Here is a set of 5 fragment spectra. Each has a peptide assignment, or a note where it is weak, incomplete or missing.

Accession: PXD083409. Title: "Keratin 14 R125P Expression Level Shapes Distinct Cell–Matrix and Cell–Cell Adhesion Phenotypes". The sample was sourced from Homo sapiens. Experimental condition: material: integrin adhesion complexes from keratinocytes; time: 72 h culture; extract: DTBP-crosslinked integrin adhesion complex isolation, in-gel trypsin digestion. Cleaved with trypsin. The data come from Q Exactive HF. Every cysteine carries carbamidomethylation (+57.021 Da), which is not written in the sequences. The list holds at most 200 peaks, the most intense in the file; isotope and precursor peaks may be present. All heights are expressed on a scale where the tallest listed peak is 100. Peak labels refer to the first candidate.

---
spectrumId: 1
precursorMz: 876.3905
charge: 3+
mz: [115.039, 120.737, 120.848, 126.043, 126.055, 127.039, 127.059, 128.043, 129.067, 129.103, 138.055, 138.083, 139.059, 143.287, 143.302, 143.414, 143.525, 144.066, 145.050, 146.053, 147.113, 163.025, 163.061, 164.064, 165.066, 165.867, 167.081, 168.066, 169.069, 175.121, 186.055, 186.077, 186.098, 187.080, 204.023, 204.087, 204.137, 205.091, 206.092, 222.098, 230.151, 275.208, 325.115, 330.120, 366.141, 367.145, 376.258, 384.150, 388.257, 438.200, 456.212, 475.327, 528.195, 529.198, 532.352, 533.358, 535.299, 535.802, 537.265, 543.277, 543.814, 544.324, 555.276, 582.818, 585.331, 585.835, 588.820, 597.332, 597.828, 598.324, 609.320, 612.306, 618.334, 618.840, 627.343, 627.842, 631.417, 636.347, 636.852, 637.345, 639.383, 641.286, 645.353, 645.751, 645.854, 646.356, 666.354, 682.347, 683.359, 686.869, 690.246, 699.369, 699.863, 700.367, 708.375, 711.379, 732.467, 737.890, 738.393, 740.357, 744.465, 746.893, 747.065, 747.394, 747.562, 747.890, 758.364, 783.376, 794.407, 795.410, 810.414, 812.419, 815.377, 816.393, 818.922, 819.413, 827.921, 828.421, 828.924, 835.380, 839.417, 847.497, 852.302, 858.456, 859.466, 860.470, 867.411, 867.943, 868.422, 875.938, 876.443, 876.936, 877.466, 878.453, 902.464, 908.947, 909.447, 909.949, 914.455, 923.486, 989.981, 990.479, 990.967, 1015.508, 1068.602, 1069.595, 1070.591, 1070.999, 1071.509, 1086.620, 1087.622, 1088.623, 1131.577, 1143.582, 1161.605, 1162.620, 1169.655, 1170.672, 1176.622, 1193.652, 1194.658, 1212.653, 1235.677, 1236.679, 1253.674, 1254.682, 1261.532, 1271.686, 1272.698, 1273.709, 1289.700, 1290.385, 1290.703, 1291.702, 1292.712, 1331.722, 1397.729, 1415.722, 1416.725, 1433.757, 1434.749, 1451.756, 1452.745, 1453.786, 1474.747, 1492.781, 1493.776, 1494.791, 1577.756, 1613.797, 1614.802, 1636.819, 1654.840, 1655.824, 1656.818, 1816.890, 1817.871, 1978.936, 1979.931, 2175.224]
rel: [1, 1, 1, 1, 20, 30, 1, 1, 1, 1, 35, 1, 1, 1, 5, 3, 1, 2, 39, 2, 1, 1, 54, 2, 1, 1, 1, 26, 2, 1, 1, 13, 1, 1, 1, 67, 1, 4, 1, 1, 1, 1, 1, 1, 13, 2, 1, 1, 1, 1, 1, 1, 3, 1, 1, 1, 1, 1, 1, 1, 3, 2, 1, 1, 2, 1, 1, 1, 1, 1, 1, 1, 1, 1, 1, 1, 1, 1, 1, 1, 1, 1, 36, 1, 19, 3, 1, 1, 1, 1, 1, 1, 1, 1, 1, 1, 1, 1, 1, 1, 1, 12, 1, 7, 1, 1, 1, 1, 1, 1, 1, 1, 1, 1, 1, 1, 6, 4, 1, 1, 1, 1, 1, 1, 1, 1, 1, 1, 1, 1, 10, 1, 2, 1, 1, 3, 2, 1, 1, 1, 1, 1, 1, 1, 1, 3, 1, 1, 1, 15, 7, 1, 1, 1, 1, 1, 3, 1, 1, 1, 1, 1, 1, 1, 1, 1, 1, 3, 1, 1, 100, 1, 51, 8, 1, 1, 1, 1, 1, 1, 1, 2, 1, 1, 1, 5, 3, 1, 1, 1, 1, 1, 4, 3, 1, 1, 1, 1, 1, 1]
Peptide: no reliable match

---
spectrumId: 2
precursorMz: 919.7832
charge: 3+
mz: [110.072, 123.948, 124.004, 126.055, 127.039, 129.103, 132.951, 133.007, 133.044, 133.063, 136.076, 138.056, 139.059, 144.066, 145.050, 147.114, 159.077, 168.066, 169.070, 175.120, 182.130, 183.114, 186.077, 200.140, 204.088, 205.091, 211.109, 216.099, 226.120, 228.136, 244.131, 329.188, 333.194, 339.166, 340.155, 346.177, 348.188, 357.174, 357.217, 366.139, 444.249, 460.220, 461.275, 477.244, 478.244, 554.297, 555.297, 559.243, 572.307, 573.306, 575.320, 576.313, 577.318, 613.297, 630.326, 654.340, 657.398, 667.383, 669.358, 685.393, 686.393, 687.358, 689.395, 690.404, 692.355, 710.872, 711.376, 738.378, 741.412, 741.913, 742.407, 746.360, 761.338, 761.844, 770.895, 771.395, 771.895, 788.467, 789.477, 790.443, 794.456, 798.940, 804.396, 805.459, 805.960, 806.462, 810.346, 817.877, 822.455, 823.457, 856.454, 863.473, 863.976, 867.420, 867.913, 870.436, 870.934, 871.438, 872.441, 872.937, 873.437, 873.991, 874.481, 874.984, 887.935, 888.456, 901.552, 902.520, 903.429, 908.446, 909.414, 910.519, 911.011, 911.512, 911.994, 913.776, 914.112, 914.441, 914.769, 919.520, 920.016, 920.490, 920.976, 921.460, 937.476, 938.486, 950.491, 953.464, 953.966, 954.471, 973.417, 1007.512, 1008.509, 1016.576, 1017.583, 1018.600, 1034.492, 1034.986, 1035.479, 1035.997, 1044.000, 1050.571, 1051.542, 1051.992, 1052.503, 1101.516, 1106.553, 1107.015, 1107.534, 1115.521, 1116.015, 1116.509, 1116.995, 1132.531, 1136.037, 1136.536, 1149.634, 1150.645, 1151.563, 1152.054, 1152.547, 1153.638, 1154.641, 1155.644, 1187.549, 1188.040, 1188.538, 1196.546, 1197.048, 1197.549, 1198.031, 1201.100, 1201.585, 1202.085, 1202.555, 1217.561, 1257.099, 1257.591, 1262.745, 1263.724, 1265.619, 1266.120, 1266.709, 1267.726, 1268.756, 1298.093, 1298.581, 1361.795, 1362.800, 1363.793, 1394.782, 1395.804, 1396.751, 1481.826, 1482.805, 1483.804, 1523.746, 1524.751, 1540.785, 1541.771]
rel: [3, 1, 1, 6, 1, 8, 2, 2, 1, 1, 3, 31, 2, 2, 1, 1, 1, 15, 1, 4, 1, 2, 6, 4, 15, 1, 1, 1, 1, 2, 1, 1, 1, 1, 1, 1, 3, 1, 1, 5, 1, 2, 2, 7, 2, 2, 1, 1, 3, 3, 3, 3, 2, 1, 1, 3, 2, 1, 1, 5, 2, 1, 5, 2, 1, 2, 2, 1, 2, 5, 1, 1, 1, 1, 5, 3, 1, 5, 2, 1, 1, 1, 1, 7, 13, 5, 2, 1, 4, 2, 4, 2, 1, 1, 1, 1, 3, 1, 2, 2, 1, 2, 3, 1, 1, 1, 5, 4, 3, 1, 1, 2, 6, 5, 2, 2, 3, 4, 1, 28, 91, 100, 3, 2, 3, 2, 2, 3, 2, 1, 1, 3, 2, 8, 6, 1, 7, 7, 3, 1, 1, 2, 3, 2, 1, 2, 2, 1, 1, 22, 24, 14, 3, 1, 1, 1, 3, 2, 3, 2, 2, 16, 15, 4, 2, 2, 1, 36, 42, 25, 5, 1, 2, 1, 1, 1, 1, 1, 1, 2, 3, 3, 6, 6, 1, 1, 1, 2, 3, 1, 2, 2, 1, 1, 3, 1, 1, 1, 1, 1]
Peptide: unassigned

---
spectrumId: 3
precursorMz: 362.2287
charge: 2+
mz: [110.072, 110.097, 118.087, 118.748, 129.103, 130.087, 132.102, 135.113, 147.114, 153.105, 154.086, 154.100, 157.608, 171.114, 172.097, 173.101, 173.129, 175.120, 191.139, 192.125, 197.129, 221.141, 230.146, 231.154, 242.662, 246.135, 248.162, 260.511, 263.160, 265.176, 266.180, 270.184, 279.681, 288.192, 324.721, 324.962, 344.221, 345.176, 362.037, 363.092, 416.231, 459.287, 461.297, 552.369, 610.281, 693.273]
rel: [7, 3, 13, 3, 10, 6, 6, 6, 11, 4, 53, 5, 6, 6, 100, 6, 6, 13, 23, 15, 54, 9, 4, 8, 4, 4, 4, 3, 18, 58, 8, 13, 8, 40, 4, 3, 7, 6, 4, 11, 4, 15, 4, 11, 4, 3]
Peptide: no confident match

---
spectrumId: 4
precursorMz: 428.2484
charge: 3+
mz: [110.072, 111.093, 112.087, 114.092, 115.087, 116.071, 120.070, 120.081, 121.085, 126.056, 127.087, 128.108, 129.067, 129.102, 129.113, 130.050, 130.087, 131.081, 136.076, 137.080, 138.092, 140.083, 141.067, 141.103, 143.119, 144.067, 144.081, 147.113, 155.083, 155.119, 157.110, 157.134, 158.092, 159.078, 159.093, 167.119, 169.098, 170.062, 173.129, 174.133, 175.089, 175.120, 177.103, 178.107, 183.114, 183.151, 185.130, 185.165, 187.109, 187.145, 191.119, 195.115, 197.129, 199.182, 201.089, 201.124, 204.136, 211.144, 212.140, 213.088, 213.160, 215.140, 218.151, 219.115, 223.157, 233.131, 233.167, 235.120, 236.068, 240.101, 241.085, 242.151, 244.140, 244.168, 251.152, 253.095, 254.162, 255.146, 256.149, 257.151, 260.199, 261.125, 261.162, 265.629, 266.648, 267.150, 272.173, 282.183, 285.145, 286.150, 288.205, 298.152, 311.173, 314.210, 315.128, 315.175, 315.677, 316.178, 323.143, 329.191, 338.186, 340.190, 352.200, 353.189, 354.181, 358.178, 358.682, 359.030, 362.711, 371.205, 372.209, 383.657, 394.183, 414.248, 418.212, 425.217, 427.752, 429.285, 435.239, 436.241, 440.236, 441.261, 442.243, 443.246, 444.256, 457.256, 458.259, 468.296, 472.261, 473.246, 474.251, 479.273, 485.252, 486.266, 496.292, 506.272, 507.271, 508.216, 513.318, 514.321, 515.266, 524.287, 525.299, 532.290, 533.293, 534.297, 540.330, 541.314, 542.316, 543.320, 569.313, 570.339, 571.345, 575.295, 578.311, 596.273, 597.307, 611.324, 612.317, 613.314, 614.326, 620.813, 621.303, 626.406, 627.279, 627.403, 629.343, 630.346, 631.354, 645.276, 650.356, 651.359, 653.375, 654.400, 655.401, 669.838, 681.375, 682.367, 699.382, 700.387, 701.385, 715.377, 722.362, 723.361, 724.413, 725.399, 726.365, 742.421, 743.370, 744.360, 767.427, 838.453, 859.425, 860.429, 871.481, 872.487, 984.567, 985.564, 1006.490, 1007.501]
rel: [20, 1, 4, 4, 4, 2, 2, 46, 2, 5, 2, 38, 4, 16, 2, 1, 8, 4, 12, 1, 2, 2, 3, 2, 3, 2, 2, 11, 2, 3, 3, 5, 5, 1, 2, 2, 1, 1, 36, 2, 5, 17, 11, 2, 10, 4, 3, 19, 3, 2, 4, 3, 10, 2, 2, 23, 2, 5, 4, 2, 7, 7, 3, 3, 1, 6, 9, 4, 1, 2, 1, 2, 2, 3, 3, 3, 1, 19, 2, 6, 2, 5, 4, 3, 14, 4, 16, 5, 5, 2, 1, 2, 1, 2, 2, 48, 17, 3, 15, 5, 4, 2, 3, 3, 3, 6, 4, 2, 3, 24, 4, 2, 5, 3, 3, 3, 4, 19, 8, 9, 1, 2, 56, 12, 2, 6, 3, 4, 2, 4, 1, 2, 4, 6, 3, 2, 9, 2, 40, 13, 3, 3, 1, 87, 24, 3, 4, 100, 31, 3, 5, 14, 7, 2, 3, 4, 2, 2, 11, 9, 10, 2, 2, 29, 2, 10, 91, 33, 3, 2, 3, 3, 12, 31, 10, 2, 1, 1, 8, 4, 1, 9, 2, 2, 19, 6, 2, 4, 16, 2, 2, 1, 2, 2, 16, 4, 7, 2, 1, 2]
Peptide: no peptide assigned

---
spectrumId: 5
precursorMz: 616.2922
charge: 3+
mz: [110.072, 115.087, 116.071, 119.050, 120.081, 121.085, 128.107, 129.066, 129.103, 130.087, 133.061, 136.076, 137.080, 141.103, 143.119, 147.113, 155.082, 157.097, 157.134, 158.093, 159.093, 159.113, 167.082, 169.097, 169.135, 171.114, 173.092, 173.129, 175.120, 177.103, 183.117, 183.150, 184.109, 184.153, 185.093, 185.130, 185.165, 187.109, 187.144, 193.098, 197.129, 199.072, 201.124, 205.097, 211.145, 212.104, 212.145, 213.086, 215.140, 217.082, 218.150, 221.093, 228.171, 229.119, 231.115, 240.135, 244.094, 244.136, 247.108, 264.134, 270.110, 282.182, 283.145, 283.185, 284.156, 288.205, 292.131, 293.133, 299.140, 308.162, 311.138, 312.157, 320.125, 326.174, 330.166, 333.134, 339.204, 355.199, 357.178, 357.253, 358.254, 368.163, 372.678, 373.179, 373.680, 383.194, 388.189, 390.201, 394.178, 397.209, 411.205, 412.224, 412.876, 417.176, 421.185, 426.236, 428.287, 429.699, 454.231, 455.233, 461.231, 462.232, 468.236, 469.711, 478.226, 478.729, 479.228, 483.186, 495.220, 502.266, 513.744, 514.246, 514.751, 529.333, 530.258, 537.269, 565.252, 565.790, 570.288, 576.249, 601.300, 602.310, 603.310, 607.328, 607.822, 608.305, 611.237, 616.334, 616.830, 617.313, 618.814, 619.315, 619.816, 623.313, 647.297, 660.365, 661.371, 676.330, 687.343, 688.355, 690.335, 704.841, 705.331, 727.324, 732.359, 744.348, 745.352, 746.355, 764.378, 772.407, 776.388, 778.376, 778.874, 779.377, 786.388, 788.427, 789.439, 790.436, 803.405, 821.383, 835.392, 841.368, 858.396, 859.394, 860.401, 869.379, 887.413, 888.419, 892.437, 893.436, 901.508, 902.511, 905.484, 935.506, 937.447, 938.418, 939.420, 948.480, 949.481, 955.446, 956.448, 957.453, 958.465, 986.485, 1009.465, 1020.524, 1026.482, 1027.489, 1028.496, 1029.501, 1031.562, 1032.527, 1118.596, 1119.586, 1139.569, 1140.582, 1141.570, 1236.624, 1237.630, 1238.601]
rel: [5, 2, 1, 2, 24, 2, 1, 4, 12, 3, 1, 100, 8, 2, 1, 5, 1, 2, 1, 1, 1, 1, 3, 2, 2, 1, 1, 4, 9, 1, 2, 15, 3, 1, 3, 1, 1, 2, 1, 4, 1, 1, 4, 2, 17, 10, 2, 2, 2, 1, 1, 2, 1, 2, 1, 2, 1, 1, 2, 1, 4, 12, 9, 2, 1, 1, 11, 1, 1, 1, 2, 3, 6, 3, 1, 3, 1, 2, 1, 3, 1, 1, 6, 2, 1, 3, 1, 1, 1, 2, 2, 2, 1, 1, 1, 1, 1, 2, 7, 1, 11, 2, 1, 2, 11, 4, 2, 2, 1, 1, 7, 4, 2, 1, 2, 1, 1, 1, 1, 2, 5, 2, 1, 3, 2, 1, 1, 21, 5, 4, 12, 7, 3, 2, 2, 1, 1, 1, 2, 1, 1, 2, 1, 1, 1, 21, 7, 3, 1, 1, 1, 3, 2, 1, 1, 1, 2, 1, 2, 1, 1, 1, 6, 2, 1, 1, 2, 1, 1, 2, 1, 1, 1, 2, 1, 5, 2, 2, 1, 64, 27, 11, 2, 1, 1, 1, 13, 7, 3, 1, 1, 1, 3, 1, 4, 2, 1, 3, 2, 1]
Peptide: unidentified